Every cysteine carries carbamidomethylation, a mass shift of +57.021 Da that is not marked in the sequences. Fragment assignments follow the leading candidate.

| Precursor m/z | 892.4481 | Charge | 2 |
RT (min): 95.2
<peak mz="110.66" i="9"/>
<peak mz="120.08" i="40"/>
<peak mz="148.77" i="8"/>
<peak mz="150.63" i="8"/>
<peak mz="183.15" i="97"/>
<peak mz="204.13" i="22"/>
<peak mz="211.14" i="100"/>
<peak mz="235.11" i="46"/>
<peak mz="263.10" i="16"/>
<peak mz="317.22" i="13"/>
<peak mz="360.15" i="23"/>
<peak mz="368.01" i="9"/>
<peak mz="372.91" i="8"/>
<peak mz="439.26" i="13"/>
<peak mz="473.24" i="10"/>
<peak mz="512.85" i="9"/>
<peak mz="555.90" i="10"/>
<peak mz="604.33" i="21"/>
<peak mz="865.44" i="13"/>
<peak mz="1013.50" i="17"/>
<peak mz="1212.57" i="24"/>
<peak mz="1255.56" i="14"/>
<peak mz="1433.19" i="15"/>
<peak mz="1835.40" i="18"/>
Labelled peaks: {"204.13": "y2", "317.22": "y3", "604.33": "y6", "865.44": "y8", "1212.57": "y11", "263.10": "b2", "360.15": "b3", "473.24": "b4", "235.11": "a2", "183.15": "PL-CO internal", "211.14": "PL internal", "439.26": "PLVE internal", "120.08": "imm F"}
Peptide: DFPLVEAFFNASELGK
Estimated probability: 99%
Lower-ranked matches: none
Elemental formula: C84H122N18O25
Precursor mass error: -0.7 ppm
Share of listed intensity explained: 78%
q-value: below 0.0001
Protein match: Methyl-accepting chemotaxis protein (HMPREF9195_01424, A0AA87NLM5)
Order taken from the database: D1-F2, E6-F8, F9-N10, A11-E13, G15-K16

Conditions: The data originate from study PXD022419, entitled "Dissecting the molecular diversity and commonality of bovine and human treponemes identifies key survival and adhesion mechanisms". Experimental condition: material: cell pellet. The protease here was trypsin. Run on Q Exactive.